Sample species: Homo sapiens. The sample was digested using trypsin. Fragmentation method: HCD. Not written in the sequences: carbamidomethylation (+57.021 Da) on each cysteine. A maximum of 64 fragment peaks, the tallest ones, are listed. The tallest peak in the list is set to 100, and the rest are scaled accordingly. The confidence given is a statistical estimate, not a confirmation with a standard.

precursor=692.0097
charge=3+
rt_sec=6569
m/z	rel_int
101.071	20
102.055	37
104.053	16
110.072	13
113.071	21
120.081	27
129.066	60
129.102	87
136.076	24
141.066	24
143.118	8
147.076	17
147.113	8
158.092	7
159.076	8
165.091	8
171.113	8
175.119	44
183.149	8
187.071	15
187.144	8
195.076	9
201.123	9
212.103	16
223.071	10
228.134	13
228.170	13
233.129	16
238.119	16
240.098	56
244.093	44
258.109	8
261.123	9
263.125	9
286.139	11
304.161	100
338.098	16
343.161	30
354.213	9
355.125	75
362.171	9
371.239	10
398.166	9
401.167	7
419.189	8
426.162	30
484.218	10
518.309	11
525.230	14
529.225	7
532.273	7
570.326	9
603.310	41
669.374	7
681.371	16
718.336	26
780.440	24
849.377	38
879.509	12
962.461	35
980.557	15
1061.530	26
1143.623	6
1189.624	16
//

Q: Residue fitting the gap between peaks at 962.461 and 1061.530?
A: gap=99.069; residue=valine (V); residue mass=99.068

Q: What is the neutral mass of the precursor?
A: Computed: 2073.007 Da. Method: (m/z − 1.00728) × 3.

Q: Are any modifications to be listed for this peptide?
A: No.

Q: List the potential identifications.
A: EQDAVDQVKVIMDALDER
Confidence in the match: 0.99

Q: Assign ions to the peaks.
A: 175.12 (y1); 304.16 (y2); 419.19 (y3); 532.27 (y4); 603.31 (y5); 718.34 (y6); 849.38 (y7); 962.46 (y8); 1061.53 (y9); 1189.62 (y10); 258.11 (b2); 158.09 (y1-NH3); 240.10 (b2-H2O); 355.13 (b3-H2O); 426.16 (b4-H2O); 525.23 (b5-H2O); 102.06 (a1); 143.12 (int AV-CO); 159.08 (int DA-CO); 171.11 (int AV); 187.07 (int DA); 228.13 (int QV); 228.17 (int VK); 244.09 (int QD); 286.14 (int DAV); 343.16 (int VDQ); 401.17 (int DAVD); 101.07 (immonium Q); 104.05 (immonium M)

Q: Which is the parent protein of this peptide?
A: Tripartite motif-containing protein 29 (TRIM29, Q14134), residues 336 to 353.